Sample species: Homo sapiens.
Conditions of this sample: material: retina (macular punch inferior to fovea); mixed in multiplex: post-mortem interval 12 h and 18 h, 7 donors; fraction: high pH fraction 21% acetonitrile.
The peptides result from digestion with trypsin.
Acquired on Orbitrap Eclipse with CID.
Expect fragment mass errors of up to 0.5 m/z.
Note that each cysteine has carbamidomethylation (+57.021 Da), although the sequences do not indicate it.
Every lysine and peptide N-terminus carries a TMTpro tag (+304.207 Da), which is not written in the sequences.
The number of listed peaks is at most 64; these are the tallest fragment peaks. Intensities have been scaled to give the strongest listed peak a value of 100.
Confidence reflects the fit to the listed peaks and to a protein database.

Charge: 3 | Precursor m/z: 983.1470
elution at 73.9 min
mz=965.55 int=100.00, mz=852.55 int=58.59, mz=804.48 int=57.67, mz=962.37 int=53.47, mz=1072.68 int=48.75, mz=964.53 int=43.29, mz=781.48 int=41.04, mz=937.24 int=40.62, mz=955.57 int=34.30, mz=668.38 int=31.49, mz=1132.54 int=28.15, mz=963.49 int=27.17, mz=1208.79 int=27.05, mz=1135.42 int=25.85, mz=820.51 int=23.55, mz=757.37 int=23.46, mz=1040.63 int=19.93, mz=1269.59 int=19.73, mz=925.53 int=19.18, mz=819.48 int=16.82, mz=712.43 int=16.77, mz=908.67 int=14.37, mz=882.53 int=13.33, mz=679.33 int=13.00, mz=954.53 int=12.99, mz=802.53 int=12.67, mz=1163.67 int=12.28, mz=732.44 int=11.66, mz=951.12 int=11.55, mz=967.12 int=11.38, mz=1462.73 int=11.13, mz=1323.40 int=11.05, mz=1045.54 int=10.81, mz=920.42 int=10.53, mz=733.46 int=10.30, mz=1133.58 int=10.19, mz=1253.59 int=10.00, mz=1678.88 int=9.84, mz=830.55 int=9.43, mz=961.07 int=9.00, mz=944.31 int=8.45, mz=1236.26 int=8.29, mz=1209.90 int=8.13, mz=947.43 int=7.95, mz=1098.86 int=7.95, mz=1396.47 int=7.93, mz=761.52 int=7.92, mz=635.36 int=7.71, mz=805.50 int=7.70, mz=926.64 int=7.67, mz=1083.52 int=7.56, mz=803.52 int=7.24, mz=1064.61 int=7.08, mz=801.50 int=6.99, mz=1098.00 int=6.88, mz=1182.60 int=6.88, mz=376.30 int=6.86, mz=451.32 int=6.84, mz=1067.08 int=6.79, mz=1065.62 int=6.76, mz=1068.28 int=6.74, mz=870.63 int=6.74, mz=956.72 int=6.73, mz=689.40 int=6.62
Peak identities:
y5 679.33
y8 +PAD 962.37
y10 +GI 1132.54
y11 +H 1269.59
y11 2+ 635.36
y18 2+ 1072.68
y21 2+ +VID 1236.26
b4 689.40
b5 +D 804.48
b6 2+ +P 451.32
b7 +Y 1064.61
b8 +V 1163.67
b12 1678.88
b13 2+ +H 908.67
b14 2+ +G 937.24
b18 2+ 1135.42
b21 2+ +CSE 1323.40
b5 M+1 805.50
y8 M+1 963.49
y10 M+1 1133.58
Rank 1: GDVIDPYVCIEIHGIPADCSEQR (99%)
Chemical formula: C120[13C]7H200N32[15N]2O42S2; Precursor mass error: +0.5 ppm; Explained intensity: 36%; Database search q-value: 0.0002; Source protein: Inactive phospholipase C-like protein 1 (PLCL1, Q15111); Protein positions: 743-765; Protein's organism: Homo sapiens; Stretches of unproven order: G1-D2, V3-I4, C9-I12, P16-D18, C19-E21, Q22-R23